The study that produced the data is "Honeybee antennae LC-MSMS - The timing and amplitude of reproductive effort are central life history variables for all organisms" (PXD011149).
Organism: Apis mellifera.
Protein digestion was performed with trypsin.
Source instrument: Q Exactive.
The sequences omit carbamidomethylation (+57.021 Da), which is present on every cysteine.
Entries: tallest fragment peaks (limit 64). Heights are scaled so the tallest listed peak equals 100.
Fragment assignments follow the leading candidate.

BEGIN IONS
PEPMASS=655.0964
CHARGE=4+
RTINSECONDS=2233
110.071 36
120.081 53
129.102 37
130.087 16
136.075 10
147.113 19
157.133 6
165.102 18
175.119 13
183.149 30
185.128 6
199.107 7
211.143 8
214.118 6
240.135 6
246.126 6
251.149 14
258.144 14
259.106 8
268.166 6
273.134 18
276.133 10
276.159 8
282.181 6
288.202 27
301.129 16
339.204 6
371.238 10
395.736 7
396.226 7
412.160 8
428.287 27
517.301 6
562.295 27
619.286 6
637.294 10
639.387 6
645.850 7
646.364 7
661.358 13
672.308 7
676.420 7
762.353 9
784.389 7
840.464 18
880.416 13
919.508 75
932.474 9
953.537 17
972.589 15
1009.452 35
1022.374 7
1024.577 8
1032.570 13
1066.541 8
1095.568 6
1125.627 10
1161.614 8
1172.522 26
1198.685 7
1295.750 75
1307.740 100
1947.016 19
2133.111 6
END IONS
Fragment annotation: 110.071: imm(H) | 120.081: imm(F) | 129.102: y1-H2O | 130.087: y1-NH3 | 147.113: y1 | 259.106: b2-NH3 | 268.166: PIG internal | 276.133: b2 | 282.181: PLA internal | 339.204: QPI internal | 396.226: QPIG internal | 428.287: y4 | 972.589: y9 | 1066.541: y22^2 | 1198.685: y11 | 1295.750: y12 | 1947.016: y20
Shortlist:
* FQPIGQSGNAGAGHPPEPPRPPPLAK - 90%
PTMs: none | Formula: C118H181N35O33 | Error: +0.1 ppm | Matched intensity: 34% | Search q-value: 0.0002 | Source protein: Tetratricopeptide repeat protein 14 homolog isoform X1 (LOC726093, A0A7M7IQK5) | Measured neutral mass: 2616.356 Da | Stretches of unproven order: F1-Q2, P3-I4, G5-Q6, S7-H14, P16-E17, P18-P22, P23-A25